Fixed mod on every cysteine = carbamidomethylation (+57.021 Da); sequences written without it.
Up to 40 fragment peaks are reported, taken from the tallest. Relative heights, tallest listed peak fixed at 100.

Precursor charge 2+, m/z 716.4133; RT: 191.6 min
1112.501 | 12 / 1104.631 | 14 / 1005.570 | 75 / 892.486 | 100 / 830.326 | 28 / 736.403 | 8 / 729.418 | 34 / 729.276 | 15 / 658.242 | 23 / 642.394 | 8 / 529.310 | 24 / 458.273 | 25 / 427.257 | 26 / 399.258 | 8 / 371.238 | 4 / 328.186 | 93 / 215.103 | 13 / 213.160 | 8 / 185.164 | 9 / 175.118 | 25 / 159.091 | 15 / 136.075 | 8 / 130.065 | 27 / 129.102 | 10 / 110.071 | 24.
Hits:
- VDLVIYSLASPVR (secure)
Elemental formula: C66H110N16O19 | Precursor error: -0.9 ppm | Intensity explained: 74% | Bond coverage: 10 of 12 | Source protein: Enoyl-[acyl-carrier-protein] reductase [NADH] (fabV, Q88E33) | Residues the ladder does not order: V1-D2, P11-V12
Fragment matches:
ion	m/z
Imm-Y	136.075
y1	175.118
int. LV-CO	185.164
int. LV	213.160
b2	215.103
b3	328.186
y3	371.238
a4	399.258
b4	427.257
y4	458.273
y5	529.310
y6	642.394
y7	729.418
y8	892.486
y9	1005.570
y10	1104.631

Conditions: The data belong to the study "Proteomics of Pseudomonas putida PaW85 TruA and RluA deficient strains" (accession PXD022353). Source species: Pseudomonas putida KT2440. Sample conditions: strain: PaW85 (KT2440 isogenic); material: whole cells; genotype: rluA deletion; medium: M9 glucose + casamino acids; time: mid-log phase. Proteins were proteolysed with trypsin. Measurements were performed with LTQ Orbitrap XL as the instrument.